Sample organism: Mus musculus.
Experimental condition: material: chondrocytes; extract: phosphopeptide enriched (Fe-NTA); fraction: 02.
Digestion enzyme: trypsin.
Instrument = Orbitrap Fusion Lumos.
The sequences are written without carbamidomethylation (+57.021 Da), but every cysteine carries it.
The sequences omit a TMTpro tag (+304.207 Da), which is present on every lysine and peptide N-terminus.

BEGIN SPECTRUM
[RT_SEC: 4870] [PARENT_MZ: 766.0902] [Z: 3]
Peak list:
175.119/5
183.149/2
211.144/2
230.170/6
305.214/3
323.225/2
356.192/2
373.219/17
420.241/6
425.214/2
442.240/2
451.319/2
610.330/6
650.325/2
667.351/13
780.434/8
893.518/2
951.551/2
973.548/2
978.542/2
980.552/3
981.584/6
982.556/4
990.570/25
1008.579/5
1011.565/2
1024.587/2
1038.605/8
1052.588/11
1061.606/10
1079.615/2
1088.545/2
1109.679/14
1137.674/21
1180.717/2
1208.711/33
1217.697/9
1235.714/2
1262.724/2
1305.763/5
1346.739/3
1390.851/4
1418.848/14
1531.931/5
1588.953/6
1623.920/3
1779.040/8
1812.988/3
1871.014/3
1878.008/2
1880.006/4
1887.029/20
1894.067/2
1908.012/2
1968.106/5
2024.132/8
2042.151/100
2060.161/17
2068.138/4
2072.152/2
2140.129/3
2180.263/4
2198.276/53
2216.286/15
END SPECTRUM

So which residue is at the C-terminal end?
That is arginine (R).

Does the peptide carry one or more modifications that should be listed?
Yes, specifically phosphorylation on S13.

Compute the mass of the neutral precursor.
With 1.00728 as the proton mass, (m/z − 1.00728) × 3 = 2295.249 Da.

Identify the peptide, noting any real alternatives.
DKEGVAPLLGPAS[+79.9663]PTR (secure, 99%)

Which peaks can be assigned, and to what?
b6 = 1208.711 | y10-H3PO4 = 990.570 | b5 = 1137.674 | y3 = 373.219 | b8 = 1418.848 | a5 = 1109.679 | y7-H3PO4 = 667.351 | y11-H3PO4 = 1061.606 | y13-H3PO4 = 1217.697 | y15-H3PO4 = 1779.040 | b4 = 1038.605 | y8-H3PO4 = 780.434 | b1 = 420.241 | b10 = 1588.953 | y6-H3PO4 = 610.330 | b3 = 981.584 | y1 = 175.119 | b9 = 1531.931 | b7 = 1305.763 | a8 = 1390.851 | intact tag = 305.214 | y14-H3PO4 = 1346.739 | a6 = 1180.717 | y10 = 1088.545 | internal PL = 211.144 | internal PL-CO = 183.149 | y9-H3PO4 = 893.518 | y3-NH3 = 356.192 | y4-H3PO4 = 442.240

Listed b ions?
b1, b3, b4, b5, b6, b7, b8, b9 and b10.